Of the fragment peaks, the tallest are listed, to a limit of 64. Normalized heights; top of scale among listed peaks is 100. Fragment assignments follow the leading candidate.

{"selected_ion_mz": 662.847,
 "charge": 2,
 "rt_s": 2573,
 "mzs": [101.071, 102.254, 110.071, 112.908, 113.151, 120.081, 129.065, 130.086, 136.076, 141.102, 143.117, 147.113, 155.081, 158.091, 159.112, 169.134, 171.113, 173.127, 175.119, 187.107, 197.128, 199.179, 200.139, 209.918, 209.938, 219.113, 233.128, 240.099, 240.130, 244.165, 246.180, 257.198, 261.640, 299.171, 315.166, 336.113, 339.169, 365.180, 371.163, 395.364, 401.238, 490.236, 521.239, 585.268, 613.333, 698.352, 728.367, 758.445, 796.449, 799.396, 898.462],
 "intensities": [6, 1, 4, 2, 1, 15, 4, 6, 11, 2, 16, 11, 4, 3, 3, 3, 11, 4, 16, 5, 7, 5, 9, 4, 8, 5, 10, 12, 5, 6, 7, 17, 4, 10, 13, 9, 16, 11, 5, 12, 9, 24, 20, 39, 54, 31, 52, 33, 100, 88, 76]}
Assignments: 147.113 y1+ | 246.180 y2+ | 613.333 y5+ | 728.367 y6+ | 799.396 y7+ | 898.462 y8+ | 171.113 b2+ | 299.171 b3+ | 130.086 y1-NH3+ | 143.117 a2+ | 101.071 Q immonium | 120.081 F immonium | 136.076 Y immonium
Suggested sequence: GIQQVADGYFVK
Assignment confidence: 99%
Elemental formula: C61H93N15O18
Calculated mass: 1323.6823 Da
Explained intensity: 44%
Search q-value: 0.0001
Source protein: ABC transporter domain-containing protein (CHLRE_15g637761v5, A0A2K3CWL4)
Position in protein: 327-338

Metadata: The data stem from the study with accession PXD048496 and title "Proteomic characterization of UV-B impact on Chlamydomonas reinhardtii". The sample was obtained from Chlamydomonas reinhardtii. Sample conditions: material: cells, membrane-enriched pellet; treatment: control (UV-B blocked); time: 16 h; medium: High Salt Medium. Digestion was done with trypsin. For these measurements the instrument was Q Exactive HF.